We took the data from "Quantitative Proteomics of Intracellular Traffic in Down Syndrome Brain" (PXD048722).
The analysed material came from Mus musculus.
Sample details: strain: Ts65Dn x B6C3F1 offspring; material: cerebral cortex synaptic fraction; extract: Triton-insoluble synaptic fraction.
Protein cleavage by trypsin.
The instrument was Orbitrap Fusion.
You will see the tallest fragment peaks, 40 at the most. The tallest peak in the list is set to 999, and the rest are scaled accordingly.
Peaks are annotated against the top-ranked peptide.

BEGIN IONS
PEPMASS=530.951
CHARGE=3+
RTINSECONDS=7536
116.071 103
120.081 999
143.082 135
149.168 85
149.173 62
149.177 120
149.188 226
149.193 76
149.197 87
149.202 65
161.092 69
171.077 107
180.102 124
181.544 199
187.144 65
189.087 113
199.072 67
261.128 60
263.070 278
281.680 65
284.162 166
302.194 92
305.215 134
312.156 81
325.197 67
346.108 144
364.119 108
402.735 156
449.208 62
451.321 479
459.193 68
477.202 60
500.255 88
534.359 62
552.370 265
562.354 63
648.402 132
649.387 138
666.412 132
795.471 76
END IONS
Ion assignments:
451.321 y1 +K[+304.2071]
552.370 y2 +T
666.412 y3 +N
189.087 b2 +ST
449.208 b4 +LM[+15.9949]
534.359 y2-H2O
648.402 y3-H2O
649.387 y3-NH3
325.197 y3-NH3++
795.471 y4-H2O
171.077 b2-H2O
284.162 b3-H2O
161.092 a2
261.128 internal-LM[+15.9949]
263.070 internal-M[+15.9949]D
346.108 internal-M[+15.9949]DT-H2O
364.119 internal-M[+15.9949]DT
477.202 internal-TLM[+15.9949]D
120.081 imm(F)
305.215 intact tag
Top candidate: STLM[+15.9949]DTLFNTK[+304.2071]
Reliability: 99%
Next best: none in contention
Molecular formula: C63[13C]7H116N14[15N]2O23S | Matched intensity: 64% | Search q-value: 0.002 | Neutral mass: 1589.831 Da | Order not shown by the fragments: S1-T2, L3-M4, D5-F8